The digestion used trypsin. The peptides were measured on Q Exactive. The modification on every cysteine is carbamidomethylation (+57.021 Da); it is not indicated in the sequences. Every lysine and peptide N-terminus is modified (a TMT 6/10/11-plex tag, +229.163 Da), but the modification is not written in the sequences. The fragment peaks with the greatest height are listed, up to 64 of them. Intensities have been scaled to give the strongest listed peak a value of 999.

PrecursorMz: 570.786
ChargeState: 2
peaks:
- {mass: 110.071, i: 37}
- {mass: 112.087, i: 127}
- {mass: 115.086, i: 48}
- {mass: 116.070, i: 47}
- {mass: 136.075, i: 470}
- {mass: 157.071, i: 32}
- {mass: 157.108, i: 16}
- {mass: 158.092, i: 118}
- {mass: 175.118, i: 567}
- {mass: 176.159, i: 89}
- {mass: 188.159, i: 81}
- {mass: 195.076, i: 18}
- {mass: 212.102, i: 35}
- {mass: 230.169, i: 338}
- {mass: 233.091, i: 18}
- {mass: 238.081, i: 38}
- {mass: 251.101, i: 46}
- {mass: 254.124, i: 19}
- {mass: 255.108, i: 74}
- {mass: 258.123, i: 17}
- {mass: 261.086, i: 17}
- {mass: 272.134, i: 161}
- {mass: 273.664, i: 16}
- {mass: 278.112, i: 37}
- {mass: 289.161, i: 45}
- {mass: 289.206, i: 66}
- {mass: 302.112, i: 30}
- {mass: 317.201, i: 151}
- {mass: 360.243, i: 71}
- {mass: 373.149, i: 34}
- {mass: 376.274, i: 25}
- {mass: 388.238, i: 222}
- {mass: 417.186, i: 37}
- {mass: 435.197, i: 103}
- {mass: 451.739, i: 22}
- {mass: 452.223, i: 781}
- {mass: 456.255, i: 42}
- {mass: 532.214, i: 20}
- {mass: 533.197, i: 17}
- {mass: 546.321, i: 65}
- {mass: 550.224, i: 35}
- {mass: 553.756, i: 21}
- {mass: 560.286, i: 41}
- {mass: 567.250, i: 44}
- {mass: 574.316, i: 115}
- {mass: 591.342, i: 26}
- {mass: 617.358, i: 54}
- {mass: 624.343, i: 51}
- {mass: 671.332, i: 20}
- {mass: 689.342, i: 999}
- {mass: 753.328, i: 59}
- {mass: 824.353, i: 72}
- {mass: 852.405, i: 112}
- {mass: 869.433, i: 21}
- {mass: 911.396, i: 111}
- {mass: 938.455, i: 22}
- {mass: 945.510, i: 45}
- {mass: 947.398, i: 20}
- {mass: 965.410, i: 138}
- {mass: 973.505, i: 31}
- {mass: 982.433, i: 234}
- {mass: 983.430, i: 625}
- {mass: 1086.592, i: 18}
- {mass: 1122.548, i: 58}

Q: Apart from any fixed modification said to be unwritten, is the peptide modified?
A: None to report.

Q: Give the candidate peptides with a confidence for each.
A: SAWDYNR (very high)

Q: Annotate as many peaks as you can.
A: 175.118 y1 | 289.161 y2 | 452.223 y3 | 567.250 y4 | 753.328 y5 | 317.201 b1 | 388.238 b2 | 574.316 b3 | 689.342 b4 | 852.405 b5 | 157.108 y1-H2O | 158.092 y1-NH3 | 272.134 y2-NH3 | 435.197 y3-NH3 | 550.224 y4-NH3 | 671.332 b4-H2O | 289.206 a1 | 360.243 a2 | 546.321 a3 | 258.123 AW internal | 278.112 YN internal | 302.112 WD internal | 373.149 AWD internal | 112.087 immonium R-NH3 | 136.075 immonium Y | 230.169 tag ion

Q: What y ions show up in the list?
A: y1, y2, y3, y4 and y5.

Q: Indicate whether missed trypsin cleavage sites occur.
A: None were missed.

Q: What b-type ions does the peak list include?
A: b1, b2, b3, b4 and b5.

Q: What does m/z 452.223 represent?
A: The peak at m/z 452.223 is assigned to y3, which represents the last 3 residues (YNR), charge 1+.